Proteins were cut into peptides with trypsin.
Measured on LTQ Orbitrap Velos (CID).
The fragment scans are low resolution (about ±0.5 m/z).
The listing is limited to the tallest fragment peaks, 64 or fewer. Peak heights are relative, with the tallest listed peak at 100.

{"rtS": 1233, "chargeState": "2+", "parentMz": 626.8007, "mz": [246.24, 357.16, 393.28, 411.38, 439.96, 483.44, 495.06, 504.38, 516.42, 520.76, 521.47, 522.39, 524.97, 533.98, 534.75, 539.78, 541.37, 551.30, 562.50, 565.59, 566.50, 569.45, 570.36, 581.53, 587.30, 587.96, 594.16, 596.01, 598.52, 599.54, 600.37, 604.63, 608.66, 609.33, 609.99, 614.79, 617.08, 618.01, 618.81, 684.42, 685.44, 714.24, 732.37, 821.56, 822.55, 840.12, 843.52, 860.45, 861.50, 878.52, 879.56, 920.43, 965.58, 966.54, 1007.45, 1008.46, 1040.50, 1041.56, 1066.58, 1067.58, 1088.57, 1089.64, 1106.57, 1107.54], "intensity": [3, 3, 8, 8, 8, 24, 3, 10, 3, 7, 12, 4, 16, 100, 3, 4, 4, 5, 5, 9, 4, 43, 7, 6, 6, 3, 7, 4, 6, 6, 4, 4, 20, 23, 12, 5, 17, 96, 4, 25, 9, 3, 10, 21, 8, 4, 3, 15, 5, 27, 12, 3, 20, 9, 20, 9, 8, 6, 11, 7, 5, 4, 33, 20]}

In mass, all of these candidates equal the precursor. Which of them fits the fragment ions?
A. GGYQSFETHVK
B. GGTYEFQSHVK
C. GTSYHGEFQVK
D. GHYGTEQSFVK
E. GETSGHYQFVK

The answer is GETSGHYQFVK, option E. Ion types: b and y; matched: 6 for A, 6 for B, 9 for C, 9 for D and 19 for E.

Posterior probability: 99%
Fragment assignments: y2 (246.24), b4-H2O (357.16), y3 (393.28), y6++ (411.38), y7++ (439.96), y8++ (483.44), y4-NH3 or b9++ (504.38), y4 (521.47), y4 13C (522.39), y9-H2O++ (524.97), y9++ (533.98), a6 (541.37), b6-H2O (551.30), b6 (569.45), b6 13C (570.36), y10++ (598.52), precursor-H2O++ (618.01), y5 (684.42), y5 13C (685.44), b7 (732.37), y6 (821.56), y6 13C (822.55), b8-NH3 (843.52), b8 (860.45), y7 (878.52), y7 13C (879.56), y8 (965.58), y8 13C (966.54), b9 (1007.45), b9 13C (1008.46), y9 (1066.58), y9 13C (1067.58), b10-H2O (1088.57), b10 (1106.57), b10 13C (1107.54)